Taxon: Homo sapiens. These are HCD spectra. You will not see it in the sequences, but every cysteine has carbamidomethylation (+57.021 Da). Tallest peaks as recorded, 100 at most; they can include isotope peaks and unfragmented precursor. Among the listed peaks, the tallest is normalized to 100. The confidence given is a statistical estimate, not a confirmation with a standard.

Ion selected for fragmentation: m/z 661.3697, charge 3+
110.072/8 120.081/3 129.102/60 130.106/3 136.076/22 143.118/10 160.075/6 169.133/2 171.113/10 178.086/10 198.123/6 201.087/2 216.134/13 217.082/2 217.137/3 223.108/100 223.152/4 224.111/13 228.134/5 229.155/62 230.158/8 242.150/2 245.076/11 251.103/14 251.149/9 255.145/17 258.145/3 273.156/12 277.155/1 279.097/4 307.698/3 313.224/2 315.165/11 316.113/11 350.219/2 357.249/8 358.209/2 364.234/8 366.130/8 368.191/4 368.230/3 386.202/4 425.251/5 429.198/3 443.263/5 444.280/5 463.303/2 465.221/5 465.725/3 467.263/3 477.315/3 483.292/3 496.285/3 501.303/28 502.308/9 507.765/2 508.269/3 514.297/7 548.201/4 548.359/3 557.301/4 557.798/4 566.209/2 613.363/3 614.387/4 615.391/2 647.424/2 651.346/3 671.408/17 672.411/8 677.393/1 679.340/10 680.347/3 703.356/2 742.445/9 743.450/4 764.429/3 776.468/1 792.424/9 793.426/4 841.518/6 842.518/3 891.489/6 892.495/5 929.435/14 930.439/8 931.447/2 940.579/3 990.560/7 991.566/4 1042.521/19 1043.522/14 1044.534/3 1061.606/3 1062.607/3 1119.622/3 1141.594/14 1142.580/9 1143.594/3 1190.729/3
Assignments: 110.072 -> imm. H | 136.076 -> imm. Y | 143.118 -> internal VA-CO | 171.113 -> internal VA | 198.123 -> internal SK-H2O | 201.087 -> internal EA | 216.134 -> internal SK | 217.082 -> internal DE-CO | 217.137 -> internal SK isotope | 223.108 -> a2 | 224.111 -> a2 isotope | 228.134 -> internal VAG | 229.155 -> y2 | 230.158 -> y2 isotope | 242.150 -> y5-H2O 2+ | 245.076 -> internal DE | 251.103 -> b2 | 251.149 -> internal LH | 255.145 -> internal GSK-H2O | 258.145 -> internal LGS | 273.156 -> internal GSK | 279.097 -> internal YD | 307.698 -> y6 2+ | 315.165 -> internal GLGS | 316.113 -> internal DEA | 350.219 -> internal HLV | 357.249 -> y3 | 364.234 -> internal ILH | 366.130 -> b3 | 429.198 -> internal DEAI | 444.280 -> y4 | 463.303 -> internal LHLV | 465.221 -> b8 2+ | 465.725 -> b8 2+ isotope | 477.315 -> internal ILHL | 483.292 -> y5-H2O | 501.303 -> y5 | 502.308 -> y5 isotope | 548.201 -> b5-H2O | 566.209 -> b5 | 614.387 -> y6 | 615.391 -> y6 isotope | 671.408 -> y7 | 672.411 -> y7 isotope | 742.445 -> y8 | 743.450 -> y8 isotope | 841.518 -> y9 | 842.518 -> y9 isotope | 929.435 -> b8 | 930.439 -> b8 isotope | 931.447 -> b8 2nd isotope | 940.579 -> y10 | 1042.521 -> b9 | 1043.522 -> b9 isotope | 1044.534 -> b9 2nd isotope | 1141.594 -> b10 | 1190.729 -> y12
Proposed peptide: SYDEAILHLVVAGLGSKPL, 99%
PTMs: none
Elemental formula: C91H148N22O27
Theoretical neutral mass: 1981.0884 Da
Bond coverage: 14 of 18
Protein match: Butyrophilin subfamily 2 member A1 (BTN2A1, Q7KYR7)
Location: 132-150